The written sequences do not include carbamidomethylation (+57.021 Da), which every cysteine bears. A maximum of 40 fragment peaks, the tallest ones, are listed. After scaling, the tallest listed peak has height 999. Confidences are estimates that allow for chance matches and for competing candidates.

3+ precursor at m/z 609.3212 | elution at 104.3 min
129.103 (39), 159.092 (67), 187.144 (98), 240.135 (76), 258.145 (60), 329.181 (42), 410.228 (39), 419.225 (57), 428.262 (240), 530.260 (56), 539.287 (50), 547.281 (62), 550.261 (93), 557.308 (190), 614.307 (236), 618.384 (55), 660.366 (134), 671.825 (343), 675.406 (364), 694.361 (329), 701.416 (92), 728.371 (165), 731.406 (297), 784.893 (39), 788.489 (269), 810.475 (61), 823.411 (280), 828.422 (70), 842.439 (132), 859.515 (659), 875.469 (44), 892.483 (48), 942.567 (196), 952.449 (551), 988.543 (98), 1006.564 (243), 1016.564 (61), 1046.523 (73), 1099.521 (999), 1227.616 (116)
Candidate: IGSLIDKFEEHEGPVR (prob. 99%)
Molecular formula: C81H128N22O26; Error: +2.6 ppm; Share of listed intensity explained: 54%; Bond coverage: 11 of 15; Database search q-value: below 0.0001; Protein match: Coatomer alpha subunit, putative (BN1205_090650, B9QK32); Position in protein: 43-58; Neutral mass: 1824.942 Da; Stretches of unproven order: I1-G2, P14-R16
Peaks accounted for:
b3-H2O 240.135
b3 258.145
y4 428.262
y5-H2O 539.287
y9 2+ 550.261
y5 557.308
y10 2+ 614.307
y11 2+ 671.825
y6 694.361
b13 2+ 728.371
y13 2+ 784.893
y7 823.411
y14 2+ 828.422
y8 952.449
y9 1099.521
y10 1227.616

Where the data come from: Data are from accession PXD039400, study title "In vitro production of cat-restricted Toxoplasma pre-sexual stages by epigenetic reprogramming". Organisms in this study: Homo sapiens and Toxoplasma gondii RH. The sample: strain: RH AP2XII-1 mAID / AP2XI-2 mAID; material: infected human foreskin fibroblast cells; genotype: AP2XII-1 and AP2XI-2 conditional double knockdown (auxin-inducible degron); treatment: indole-3-acetic acid (AP2 depletion); time: 48 h; medium: DMEM with 10% fetal bovine serum. The digest was prepared with trypsin. Mass spectrometer used: Q Exactive HF.